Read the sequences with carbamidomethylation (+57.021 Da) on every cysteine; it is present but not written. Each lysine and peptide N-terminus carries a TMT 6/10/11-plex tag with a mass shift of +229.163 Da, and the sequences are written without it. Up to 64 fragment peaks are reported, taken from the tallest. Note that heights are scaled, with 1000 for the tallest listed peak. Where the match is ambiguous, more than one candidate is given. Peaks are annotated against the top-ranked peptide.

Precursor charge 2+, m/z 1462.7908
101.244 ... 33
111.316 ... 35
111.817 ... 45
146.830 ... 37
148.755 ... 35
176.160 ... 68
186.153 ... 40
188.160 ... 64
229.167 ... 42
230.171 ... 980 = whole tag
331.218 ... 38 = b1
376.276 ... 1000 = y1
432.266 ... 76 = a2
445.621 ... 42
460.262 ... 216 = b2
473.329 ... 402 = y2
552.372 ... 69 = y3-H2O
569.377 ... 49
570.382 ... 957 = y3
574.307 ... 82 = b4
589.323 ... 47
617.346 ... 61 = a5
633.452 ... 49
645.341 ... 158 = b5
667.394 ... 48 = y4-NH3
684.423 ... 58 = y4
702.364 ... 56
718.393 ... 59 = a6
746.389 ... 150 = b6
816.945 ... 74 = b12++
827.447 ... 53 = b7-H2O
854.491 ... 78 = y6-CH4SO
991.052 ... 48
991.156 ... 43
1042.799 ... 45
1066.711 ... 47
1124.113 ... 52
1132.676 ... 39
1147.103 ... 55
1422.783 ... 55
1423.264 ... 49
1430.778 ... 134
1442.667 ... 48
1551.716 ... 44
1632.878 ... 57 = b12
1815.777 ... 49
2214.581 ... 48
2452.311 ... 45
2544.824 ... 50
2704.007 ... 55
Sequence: TEGGATVTVKDDQVFSM[Oxidation]NPPK (99%)
Formula: C119[13C]12H213N28[15N]3O41S
Precursor mass error: +3.4 ppm
Explained intensity: 75%
Bonds covered: 10 of 20
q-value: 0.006
From protein: Myosin-4 (Myh4, Q5SX39)
Taxon: Mus musculus
Measured neutral mass: 2923.567 Da

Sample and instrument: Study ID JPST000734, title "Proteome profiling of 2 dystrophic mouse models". The sample was prepared from Mus musculus. Enzyme: trypsin. The instrument was Q Exactive, and the fragmentation method was HCD.